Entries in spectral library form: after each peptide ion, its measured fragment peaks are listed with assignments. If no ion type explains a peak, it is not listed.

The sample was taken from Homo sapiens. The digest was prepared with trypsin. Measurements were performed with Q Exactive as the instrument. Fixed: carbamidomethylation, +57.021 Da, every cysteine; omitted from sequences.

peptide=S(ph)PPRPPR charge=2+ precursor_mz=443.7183
167.080	1	b2-H3PO4
175.119	2	y1
264.134	1	b3-H3PO4
311.692	3	y5(2+)
351.705	3	y6-NH3(2+)
360.219	25	y6(2+)
369.225	4	y3
394.730	100	p-H3PO4(2+)
420.236	2	b4-H3PO4
605.352	5	y5-NH3
622.375	1	y5
P(correct): 99%

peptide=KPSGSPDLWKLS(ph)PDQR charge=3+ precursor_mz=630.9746
159.092	32	imm(W)
160.093	2	imm(W) isotope
175.120	22	y1
226.155	6	b2
286.152	7	y2-NH3
303.178	100	y2
329.147	8	internal PSGS
515.258	34	y4
541.225	7	internal PSGSPD
584.275	32	y5-H3PO4
669.327	8	b7
697.359	78	y6-H3PO4
782.405	29	b8
784.400	14	y14-H3PO4(2+)
825.454	32	y7-H3PO4
832.922	42	y15-H3PO4(2+)
968.486	27	b9
P(correct): 99%

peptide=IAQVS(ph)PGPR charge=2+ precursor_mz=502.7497
155.081	8	internal PG
157.133	42	a2
175.121	9	y1
185.129	25	b2
200.104	18	internal AQ
248.137	4	y5-H3PO4(2+)
255.145	4	y2-NH3
272.171	10	y2
313.187	14	b3
329.193	15	y3
361.702	7	y7-H3PO4(2+)
401.684	18	y7-H2O(2+)
409.219	6	y4-NH3
426.246	100	y4
495.267	26	y5-H3PO4
575.234	2	y5-H2O
593.245	10	y5
594.336	87	y6-H3PO4
692.310	12	y6
722.393	53	y7-H3PO4
793.431	69	y8-H3PO4
803.344	8	y7-NH3
891.408	17	y8
P(correct): 99%